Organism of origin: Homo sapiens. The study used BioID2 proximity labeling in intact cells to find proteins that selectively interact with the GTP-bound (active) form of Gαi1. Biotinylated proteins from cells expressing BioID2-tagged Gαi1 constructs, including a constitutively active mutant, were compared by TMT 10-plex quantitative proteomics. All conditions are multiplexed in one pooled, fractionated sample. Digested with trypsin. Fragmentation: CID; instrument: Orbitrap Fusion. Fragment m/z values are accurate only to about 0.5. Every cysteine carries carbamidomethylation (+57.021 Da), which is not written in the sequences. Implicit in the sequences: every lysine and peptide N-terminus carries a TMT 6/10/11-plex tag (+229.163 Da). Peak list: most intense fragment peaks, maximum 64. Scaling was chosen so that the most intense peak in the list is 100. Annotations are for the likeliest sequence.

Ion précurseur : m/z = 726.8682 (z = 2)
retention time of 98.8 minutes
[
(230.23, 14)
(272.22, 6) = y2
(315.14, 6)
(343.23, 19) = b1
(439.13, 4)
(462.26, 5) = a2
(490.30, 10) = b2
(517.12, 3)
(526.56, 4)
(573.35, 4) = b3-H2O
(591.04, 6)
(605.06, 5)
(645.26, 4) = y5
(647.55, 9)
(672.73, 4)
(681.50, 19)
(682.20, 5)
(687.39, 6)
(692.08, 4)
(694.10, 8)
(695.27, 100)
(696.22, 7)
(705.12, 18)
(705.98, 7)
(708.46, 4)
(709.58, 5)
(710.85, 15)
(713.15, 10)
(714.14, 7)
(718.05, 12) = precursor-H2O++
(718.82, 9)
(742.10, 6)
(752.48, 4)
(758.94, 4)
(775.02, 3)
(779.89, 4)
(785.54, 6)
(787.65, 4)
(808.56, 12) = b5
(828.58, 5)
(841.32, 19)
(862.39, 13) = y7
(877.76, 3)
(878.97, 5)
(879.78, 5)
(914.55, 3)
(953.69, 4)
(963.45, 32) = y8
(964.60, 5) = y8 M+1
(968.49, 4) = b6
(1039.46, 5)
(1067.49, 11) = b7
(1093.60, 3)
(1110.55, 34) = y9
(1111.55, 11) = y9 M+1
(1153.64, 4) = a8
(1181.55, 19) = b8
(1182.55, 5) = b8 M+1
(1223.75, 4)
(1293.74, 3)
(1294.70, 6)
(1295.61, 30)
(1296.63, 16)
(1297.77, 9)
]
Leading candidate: LFTGCCVNPR (confidence 99%)
PTMs: only the fixed ones
Molecular formula: C59[13C]4H102N17[15N]O17S2
Theoretical neutral mass: 1451.7216 Da
Mass error: +0.1 ppm
Backbone bonds with an ion: 7 of 9
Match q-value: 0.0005
Taxon: Homo sapiens
Order not fixed by the main ion series: G4-C5, P9-R10